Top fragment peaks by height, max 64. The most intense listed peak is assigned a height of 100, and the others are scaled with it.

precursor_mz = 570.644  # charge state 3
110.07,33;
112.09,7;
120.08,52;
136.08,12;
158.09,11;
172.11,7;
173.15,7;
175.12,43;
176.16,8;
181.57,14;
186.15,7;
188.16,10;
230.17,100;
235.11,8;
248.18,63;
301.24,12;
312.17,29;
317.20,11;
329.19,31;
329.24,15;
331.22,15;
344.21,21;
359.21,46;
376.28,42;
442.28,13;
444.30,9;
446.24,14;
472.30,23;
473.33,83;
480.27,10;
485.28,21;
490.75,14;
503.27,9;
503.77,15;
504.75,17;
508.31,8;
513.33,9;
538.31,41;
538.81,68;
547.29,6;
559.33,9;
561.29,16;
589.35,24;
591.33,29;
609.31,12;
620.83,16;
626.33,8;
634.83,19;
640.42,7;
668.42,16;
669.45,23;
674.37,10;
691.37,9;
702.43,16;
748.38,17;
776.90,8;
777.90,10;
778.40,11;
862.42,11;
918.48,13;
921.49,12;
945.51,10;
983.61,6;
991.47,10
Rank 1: [TMT6plex]-SYERNELFLPGR, 0.99
PTMs: a TMT 6/10/11-plex tag on the N-terminus
Calculated monoisotopic mass: 1708.9100 Da
Share of listed intensity explained: 37%
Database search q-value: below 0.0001
Precursor neutral mass: 1708.910 Da
Order not shown by the fragments: N5-E6, P10-G11
Peak labels: {"y1 +R": 175.12, "y3 +PG": 329.19, "y4 +L": 442.28, "y5 +F": 589.35, "y6 +L": 702.43, "y8 +NE": 945.51, "b1 +[TMT6plex]-S": 317.20, "b2 +Y": 480.27, "b3 +E": 609.31, "b6^2 +RNE": 504.75, "b7^2 +L": 561.29, "b8^2 +F": 634.83, "b9^2 +L": 691.37, "y1-NH3": 158.09, "y3-NH3": 312.17, "b4-NH3": 748.38, "b5-NH3": 862.42, "b6-NH3": 991.47, "Imm-R-NH3": 112.09, "Imm-F": 120.08, "Imm-Y": 136.08, "tag ion": 230.17}

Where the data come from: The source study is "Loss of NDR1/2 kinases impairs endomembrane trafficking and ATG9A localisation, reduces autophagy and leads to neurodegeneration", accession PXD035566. Source organism: Mus musculus. Recorded for this sample: strain: C57BL/6J background; material: hippocampus; time: postnatal day 20; extract: total proteome (phospho-enrichment flow-through), high-pH reversed-phase fraction; tmt mix: 5 control and 5 Ndr1/2 double knockout hippocampi; fraction: high-pH fraction 4. Proteolytic enzyme: trypsin. For these measurements the instrument was Orbitrap Eclipse and fragmentation was done by HCD.